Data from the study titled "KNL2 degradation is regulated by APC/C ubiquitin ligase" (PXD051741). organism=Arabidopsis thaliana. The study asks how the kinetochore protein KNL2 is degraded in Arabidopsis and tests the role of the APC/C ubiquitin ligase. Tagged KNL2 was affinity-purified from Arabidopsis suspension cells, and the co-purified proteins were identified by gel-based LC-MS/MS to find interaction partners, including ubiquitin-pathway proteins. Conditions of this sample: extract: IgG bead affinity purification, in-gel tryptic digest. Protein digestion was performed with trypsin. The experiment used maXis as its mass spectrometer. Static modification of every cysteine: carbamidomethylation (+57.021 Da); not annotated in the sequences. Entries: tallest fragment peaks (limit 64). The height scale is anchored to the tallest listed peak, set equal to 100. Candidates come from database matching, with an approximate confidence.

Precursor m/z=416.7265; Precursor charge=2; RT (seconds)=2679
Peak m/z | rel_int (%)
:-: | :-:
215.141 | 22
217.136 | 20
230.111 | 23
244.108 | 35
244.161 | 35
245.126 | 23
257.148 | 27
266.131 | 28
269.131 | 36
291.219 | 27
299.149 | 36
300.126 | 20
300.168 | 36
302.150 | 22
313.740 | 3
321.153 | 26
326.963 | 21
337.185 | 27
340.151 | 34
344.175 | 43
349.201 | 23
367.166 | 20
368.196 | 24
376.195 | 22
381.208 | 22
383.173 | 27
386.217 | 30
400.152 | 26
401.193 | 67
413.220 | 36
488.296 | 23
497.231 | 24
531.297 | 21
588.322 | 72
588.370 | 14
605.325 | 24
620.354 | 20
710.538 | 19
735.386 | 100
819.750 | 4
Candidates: {"PFGLGWR": "80%", "other": "20%"}
Explained peaks:
| m/z | ion |
|---|---|
| 531.297 | y4+ |
| 588.322 | y5+ |
| 735.386 | y6+ |
| 368.196 | y6++ |
| 245.126 | b2+ |
| 302.150 | b3+ |
| 344.175 | y2-NH3+ |
| 401.193 | y3-NH3+ |
| 217.136 | a2+ |